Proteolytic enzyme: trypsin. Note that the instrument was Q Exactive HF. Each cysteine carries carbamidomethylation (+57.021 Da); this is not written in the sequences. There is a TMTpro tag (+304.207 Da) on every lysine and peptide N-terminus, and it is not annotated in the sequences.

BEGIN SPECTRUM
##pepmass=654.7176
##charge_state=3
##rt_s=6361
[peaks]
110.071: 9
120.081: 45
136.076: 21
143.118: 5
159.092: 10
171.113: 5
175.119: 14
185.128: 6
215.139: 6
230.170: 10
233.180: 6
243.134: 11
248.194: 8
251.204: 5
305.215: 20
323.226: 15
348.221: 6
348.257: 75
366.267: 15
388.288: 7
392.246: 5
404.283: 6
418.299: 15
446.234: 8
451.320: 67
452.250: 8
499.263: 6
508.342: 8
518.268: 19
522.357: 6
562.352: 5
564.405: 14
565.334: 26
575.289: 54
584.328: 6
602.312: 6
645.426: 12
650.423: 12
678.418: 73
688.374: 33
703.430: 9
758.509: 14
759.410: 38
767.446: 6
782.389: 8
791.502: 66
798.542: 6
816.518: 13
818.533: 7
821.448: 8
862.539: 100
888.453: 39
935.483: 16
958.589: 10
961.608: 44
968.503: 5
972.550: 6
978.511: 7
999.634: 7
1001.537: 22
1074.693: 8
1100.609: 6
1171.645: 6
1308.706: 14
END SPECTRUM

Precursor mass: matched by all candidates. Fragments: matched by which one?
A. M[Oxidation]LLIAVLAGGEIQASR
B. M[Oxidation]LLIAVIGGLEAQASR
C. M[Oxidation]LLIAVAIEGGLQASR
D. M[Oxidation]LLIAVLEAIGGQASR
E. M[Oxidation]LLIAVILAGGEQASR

Answer: D
The b and y ion matches total 12 for A, 12 for B, 11 for C, 16 for D and 12 for E.

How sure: 0.99
Identified fragments: 143.118 internal-AV-CO; 171.113 internal-AV; 175.119 y1; 185.128 internal-IA; 215.139 internal-LE-CO; 243.134 internal-LE; 305.215 tag ion; 452.250 b1; 518.268 y5; 565.334 b2; 575.289 y6; 650.423 a3; 678.418 b3; 688.374 y7; 759.410 y8; 791.502 b4; 798.542 b5-CH4SO; 862.539 b5; 888.453 y9; 961.608 b6; 1001.537 y10; 1074.693 b7; 1100.609 y11; 1171.645 y12